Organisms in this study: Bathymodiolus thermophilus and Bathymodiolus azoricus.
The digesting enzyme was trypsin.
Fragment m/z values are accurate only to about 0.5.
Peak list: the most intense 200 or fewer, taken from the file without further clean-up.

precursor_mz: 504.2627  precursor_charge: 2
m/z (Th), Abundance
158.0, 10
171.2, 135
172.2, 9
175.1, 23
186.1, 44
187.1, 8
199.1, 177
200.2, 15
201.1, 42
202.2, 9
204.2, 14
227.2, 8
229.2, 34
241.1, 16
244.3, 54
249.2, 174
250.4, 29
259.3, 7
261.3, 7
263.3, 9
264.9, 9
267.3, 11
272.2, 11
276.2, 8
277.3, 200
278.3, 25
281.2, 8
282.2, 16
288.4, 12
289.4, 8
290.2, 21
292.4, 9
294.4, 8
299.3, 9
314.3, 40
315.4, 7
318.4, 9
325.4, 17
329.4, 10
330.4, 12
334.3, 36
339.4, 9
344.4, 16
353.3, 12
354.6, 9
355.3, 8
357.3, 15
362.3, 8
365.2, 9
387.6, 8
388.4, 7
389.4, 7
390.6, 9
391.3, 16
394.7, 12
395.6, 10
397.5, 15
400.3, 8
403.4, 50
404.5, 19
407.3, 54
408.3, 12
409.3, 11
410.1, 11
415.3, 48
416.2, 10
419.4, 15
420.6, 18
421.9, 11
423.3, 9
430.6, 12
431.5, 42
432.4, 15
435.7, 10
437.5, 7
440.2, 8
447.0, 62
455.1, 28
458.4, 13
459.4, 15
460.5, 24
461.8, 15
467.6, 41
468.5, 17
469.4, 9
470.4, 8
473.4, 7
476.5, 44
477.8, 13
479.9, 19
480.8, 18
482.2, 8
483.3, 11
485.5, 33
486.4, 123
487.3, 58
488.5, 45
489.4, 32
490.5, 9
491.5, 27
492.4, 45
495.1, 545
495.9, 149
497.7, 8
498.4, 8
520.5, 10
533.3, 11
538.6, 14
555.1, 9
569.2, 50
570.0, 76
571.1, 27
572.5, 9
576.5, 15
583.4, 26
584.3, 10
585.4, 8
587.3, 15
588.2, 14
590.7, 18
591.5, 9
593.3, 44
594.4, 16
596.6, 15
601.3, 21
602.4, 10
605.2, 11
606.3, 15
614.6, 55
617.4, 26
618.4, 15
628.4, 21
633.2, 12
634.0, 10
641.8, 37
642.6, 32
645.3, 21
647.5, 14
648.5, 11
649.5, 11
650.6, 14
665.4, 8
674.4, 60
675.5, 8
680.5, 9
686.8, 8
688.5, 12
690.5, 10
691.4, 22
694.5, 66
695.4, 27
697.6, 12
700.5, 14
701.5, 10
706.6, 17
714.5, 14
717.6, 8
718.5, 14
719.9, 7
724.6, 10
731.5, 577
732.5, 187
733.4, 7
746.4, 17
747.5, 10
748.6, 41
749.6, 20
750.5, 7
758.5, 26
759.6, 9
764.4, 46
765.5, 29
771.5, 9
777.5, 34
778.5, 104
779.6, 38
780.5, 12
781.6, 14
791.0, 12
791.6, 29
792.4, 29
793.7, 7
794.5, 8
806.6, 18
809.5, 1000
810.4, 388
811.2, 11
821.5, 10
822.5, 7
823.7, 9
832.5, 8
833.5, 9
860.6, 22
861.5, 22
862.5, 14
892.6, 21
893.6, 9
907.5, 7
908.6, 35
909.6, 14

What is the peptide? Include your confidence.
VVDTWYPK
Confidence: high

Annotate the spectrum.
a2 (171.2), b2 (199.1), y2 (244.3), b3 (314.3), y3 (407.3), y3 isotope (408.3), b4 (415.3), b4 isotope (416.2), prec-H2O++ (495.1), b5-H2O (583.4), b5-H2O isotope (584.3), y4 (593.3), y4 isotope (594.4), y5 (694.5), y5 isotope (695.4), b6 (764.4), b6 isotope (765.5), y6-NH3 (792.4), y6 (809.5), y6 isotope (810.4), b7 (861.5), b7 isotope (862.5), y7 (908.6), y7 isotope (909.6)